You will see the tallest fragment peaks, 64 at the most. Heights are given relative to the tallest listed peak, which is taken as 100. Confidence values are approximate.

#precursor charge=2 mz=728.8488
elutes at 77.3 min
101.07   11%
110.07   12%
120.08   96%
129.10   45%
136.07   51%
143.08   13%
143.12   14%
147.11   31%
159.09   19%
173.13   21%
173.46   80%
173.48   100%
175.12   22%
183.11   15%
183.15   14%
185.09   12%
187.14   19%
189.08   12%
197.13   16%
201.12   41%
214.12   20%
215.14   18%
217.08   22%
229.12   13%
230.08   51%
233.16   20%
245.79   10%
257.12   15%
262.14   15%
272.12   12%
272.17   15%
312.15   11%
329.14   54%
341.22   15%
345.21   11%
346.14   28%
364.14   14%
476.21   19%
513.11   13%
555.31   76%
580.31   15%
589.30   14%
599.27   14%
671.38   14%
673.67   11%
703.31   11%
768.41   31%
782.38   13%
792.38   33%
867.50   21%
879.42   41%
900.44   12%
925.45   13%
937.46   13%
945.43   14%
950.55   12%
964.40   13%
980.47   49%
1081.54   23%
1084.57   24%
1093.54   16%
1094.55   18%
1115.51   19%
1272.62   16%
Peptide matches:
1) DTFLTSPDELYR, 99%
Error: -3.5 ppm
Share of listed intensity explained: 26%
Cleavages seen: 7 of 11
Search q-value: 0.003
Observed mass: 1455.683 Da
Order not fixed by the main ion series: D1-T2, P7-D8, E9-Y11
Fragment matches: immonium F = 120.08 | immonium Y = 136.07 | y1 = 175.12 | a2 = 189.08 | b2 = 217.08 | b3-H2O = 346.14 | b3 = 364.14 | y4 = 580.31 | y6 = 792.38 | y7 = 879.42 | y8 = 980.47 | y9 = 1093.54

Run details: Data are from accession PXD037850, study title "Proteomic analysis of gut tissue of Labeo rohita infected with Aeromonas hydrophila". Sample species: Labeo rohita. Sample conditions: material: intestine tissue; treatment: vehicle (PBS injection); time: 48 hours post infection. Digestion was done with trypsin. Acquisition: HCD on Orbitrap Fusion.